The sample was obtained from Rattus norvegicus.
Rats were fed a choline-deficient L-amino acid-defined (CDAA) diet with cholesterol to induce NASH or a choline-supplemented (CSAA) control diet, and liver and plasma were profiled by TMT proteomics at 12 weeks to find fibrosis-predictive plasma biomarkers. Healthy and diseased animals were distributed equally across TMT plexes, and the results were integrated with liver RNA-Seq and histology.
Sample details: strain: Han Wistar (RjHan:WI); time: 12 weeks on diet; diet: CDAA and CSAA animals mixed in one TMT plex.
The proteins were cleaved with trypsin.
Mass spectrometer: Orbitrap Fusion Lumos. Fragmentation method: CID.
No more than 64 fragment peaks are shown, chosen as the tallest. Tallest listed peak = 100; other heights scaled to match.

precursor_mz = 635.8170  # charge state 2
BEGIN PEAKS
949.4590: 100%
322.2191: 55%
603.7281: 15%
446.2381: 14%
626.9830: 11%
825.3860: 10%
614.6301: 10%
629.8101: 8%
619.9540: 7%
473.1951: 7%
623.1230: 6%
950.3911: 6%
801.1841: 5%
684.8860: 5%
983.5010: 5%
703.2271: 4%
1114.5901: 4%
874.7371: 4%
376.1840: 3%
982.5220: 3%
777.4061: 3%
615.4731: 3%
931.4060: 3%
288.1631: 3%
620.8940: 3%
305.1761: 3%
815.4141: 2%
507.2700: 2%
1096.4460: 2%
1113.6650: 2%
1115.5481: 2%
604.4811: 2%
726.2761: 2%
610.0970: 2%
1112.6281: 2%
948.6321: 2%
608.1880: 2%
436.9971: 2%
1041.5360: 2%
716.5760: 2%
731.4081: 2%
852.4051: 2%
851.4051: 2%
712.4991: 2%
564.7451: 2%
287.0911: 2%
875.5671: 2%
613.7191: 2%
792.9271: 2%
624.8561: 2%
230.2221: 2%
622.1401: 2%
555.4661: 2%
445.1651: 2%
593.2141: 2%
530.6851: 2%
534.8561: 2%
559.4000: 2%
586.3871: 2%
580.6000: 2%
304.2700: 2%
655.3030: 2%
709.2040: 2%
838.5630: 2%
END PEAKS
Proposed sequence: [+229.1629]-TDISMGDFR, probability 0.90
Monoisotopic mass: 1269.6226 Da | Backbone bonds with an ion: 3 of 8 | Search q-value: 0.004 | Protein: Polymeric immunoglobulin receptor (Pigr, P15083) | Protein's organism: Rattus norvegicus
Peak assignments: 949.4590 b7 | 446.2381 b2 | 825.3860 y7 | 777.4061 b5 | 931.4060 b7-H2O